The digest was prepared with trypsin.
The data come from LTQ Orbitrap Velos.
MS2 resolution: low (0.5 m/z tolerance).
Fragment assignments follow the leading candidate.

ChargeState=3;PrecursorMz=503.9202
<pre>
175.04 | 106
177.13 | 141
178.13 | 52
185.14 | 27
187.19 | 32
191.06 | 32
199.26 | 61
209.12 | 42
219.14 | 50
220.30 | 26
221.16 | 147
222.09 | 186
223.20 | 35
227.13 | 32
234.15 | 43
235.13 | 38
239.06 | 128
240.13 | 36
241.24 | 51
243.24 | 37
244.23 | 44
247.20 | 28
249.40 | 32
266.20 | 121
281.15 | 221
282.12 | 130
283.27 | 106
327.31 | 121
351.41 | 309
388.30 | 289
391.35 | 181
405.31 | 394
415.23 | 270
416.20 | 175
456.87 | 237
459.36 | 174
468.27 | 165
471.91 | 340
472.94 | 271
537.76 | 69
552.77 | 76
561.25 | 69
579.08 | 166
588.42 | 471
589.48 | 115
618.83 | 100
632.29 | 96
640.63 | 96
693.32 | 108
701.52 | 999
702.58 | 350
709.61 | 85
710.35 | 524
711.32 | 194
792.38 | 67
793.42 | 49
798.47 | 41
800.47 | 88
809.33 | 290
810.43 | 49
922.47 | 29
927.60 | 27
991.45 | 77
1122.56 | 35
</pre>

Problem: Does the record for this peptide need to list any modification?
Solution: Modifications to report: none.

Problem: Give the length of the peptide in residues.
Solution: A total of 13 residues.

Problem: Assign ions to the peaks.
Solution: 701.52 y6, 710.35 b6, 588.42 y5, 405.31 b7 2+, 702.58 y6 iso1, 351.41 y6 2+, 809.33 b7, 388.30 y3, 711.32 b6 iso1, 589.48 y5 iso1, 632.29 y11 2+, 800.47 y7, 991.45 b9-H2O, 552.77 b10-H2O 2+, 561.25 b5-H2O, 219.14 a2, 810.43 b7 iso1, 1122.56 b10, 922.47 b8, 247.20 b2

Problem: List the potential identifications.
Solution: MDMSNMVLSLIQK
Estimated confidence: 0.99

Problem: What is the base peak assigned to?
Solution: m/z 701.52: y6, the last 6 residues (LSLIQK), charge 1+.

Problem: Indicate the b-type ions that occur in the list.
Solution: b2, b6, b7, b8 and b10.

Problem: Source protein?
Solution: A-kinase anchor protein 4 (Akap4, Q60662), residues 625 to 637; number of other genes with the same peptide: 1.

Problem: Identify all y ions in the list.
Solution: y3, y5, y6, y7 and y11.